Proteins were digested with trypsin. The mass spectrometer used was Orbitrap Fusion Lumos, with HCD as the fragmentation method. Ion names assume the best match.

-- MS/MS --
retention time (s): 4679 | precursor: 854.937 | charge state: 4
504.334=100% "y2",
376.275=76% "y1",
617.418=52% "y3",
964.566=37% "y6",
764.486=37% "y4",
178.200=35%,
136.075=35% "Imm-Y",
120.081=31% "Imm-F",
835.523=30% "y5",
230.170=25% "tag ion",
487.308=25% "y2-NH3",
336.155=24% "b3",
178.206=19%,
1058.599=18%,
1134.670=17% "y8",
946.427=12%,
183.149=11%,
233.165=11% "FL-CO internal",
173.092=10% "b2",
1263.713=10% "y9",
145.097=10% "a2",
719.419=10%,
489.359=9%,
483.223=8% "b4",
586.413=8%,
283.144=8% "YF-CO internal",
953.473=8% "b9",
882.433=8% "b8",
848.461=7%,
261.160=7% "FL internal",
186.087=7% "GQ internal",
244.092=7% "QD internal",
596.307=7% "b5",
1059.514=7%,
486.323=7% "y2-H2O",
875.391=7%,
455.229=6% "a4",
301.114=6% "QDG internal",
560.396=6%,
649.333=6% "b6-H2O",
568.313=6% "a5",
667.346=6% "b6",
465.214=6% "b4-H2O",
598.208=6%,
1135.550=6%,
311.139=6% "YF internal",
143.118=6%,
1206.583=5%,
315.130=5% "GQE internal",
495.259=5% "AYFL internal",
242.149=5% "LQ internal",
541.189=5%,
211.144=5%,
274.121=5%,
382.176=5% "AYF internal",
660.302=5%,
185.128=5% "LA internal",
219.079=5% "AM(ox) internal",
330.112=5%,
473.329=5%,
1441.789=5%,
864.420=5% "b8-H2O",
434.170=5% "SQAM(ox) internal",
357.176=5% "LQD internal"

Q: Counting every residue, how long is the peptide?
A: 29 residues.

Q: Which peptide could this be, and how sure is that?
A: TAYFLASQAM(ox)VDNLALQDGQEGIEAFIQK(tmt) (99%)

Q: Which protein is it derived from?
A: Enoyl-CoA hydratase domain-containing protein 3, mitochondrial (Echdc3, Q9D7J9), residues 265 to 293.

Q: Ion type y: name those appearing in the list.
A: y1, y2, y3, y4, y5, y6, y8 and y9.